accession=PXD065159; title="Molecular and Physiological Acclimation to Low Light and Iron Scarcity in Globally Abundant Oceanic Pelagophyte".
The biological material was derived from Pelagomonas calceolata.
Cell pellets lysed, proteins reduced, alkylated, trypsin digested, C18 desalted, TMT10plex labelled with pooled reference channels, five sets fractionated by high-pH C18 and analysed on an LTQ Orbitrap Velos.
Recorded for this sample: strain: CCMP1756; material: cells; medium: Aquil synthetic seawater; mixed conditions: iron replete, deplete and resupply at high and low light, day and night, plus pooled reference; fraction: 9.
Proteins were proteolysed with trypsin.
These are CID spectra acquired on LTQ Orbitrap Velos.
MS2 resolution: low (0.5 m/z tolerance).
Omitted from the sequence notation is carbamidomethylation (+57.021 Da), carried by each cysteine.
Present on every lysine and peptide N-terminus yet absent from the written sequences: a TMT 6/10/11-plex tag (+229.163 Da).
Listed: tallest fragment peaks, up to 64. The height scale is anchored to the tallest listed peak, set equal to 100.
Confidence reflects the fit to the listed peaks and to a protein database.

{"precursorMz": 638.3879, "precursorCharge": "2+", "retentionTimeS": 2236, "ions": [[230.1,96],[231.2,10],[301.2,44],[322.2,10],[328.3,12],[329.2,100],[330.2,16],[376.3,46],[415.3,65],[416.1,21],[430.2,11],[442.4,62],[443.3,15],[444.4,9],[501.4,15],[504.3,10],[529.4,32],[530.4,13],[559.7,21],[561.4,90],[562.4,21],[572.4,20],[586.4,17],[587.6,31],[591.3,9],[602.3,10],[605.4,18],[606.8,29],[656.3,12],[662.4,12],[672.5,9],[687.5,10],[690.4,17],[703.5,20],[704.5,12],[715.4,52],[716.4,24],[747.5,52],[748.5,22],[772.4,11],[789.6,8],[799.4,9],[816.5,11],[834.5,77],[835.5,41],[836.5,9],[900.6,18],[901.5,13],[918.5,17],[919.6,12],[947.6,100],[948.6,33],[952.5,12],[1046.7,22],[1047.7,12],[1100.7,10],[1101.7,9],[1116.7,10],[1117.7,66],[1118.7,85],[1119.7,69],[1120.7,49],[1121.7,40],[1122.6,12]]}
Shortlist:
- VLSGEGQK - 99%
Modifications: only the fixed ones
Calculated mass: 1274.7600 Da
Precursor error: +1.0 ppm
Share of listed intensity explained: 51%
Cleavages seen: 7 of 7
Order not fixed by the main ion series: none
Peak labels: 376.3 (y1); 504.3 (y2); 561.4 (y3); 690.4 (y4); 747.5 (y5); 834.5 (y6); 947.6 (y7); 329.2 (b1); 442.4 (b2); 529.4 (b3); 586.4 (b4); 715.4 (b5); 772.4 (b6); 900.6 (b7); 301.2 (a1); 501.4 (a3); 687.5 (a5); 443.3 (b2 13C); 530.4 (b3 13C); 562.4 (y3 13C); 716.4 (b5 13C); 748.5 (y5 13C); 835.5 (y6 13C); 901.5 (b7 13C); 948.6 (y7 13C)